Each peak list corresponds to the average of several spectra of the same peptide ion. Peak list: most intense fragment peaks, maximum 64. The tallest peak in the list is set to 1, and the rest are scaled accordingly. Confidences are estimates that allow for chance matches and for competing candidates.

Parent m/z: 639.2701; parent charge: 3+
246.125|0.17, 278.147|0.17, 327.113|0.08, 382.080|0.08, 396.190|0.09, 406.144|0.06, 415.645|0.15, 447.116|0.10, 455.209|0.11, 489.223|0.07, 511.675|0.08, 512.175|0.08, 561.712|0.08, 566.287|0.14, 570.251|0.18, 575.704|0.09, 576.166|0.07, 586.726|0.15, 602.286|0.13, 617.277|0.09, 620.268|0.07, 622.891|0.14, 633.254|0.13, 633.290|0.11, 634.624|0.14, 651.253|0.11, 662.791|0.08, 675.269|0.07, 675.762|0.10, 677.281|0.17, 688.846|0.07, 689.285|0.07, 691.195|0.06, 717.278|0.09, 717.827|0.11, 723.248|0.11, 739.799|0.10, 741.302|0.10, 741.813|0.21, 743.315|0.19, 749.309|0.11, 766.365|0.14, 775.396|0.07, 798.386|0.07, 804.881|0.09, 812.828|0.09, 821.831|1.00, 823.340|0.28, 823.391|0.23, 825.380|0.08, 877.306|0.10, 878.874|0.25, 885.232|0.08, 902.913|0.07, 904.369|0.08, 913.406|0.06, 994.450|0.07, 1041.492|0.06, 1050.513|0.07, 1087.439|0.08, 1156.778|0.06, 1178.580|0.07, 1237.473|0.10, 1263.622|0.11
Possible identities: {"C(+57.02)LC(+57.02)C(+57.02)GSHFAGPVYEMK": "99%"}
Order not shown by the fragments: C1-L2, C4-G5, S6-H7, P11-V12, Y13-E14, M15-K16
Peaks accounted for:
246.125  a2+
278.147  y2+
406.144  a3+
489.223  internal PVYE
511.675  b8++
512.175  b8++ 13C
570.251  y4+
575.704  b10++
576.166  b4-H2O+
620.268  internal PVYEM
633.254  precursor-H2O+++
633.290  y11++
741.813  y13++
766.365  y6+
812.828  y14-H2O++
821.831  y14++
823.391  y7+
1041.492  y9+

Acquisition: Organism(s): Zea mays. The technique used to fragment the peptides was CID.